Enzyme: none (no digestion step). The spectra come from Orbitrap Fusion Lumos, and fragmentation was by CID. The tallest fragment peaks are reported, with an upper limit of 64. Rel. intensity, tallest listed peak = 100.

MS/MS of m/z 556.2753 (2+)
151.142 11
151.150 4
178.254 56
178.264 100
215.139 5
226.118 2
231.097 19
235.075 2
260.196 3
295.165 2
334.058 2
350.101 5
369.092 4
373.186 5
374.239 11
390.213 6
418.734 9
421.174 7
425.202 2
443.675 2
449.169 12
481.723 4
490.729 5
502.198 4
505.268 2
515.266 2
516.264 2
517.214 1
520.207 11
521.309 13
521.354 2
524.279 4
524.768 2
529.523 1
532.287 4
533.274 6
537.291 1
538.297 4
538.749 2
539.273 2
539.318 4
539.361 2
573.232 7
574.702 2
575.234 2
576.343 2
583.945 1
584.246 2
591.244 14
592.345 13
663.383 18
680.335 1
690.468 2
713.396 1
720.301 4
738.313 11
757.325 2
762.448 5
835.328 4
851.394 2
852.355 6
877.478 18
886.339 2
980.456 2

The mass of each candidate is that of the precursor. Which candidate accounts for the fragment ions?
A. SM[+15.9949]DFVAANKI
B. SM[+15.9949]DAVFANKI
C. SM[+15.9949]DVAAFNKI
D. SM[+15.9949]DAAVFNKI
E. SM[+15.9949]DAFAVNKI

Choice C (SM[+15.9949]DVAAFNKI).

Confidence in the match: 0.99
Peak annotations: 663.383 [y6], 877.478 [y8], 591.244 [b6], 592.345 [y5], 521.309 [y4], 449.169 [b4], 738.313 [b7], 374.239 [y3], 520.207 [b5], 573.232 [b6-H2O], 421.174 [a4], 390.213 [int. FNK], 852.355 [b8], 762.448 [y7], 490.729 [b9++], 350.101 [b3], 835.328 [b8-NH3], 524.279 [precursor-CH4SO++], 481.723 [b9-H2O++], 720.301 [b7-H2O], 502.198 [b5-H2O], 260.196 [y2], 235.075 [b2], 980.456 [b9]